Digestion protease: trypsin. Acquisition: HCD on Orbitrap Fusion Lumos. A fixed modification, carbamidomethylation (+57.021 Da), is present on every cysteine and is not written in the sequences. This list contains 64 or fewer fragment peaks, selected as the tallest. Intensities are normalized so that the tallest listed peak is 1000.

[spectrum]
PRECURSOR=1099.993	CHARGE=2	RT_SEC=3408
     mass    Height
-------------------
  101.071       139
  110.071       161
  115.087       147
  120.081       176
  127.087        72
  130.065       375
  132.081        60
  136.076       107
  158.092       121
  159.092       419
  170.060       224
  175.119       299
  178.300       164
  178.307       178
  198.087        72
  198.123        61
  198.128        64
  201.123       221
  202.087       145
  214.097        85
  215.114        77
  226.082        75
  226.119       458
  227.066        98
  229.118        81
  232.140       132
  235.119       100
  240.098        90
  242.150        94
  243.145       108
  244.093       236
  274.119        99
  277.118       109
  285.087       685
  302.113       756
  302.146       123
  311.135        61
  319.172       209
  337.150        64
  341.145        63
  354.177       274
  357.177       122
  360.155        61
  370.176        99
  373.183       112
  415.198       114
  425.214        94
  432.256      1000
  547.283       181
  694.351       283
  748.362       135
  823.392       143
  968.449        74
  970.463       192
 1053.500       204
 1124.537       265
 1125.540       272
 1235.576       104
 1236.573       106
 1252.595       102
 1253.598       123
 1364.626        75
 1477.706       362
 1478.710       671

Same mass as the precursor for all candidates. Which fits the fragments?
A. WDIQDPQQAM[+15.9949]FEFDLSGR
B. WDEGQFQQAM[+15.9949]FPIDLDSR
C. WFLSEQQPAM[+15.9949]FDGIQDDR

WDIQDPQQAM[+15.9949]FEFDLSGR, choice A. The b and y ions that match come to 10 for A, 2 for B and 1 for C.

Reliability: 0.99
Explained peaks: 101.07 immonium Q; 120.08 immonium F; 158.09 y1-NH3+; 159.09 immonium W; 175.12 y1+; 215.11 y2-NH3+; 232.14 y2+; 274.12 a2+; 302.11 b2+; 302.15 y3-NH3+; 319.17 y3+; 341.15 int QDP; 354.18 int PQQ; 357.18 int DIQ; 415.20 b3+; 425.21 int PQQA; 432.26 y4+; 547.28 y5+; 694.35 y6+; 823.39 y7+; 970.46 y8+; 1053.50 y9-CH4SO+; 1124.54 y10-CH4SO+; 1125.54 y10-CH4SO+ 13C; 1252.60 y11-CH4SO+; 1253.60 y11-CH4SO+ 13C; 1477.71 y13-CH4SO+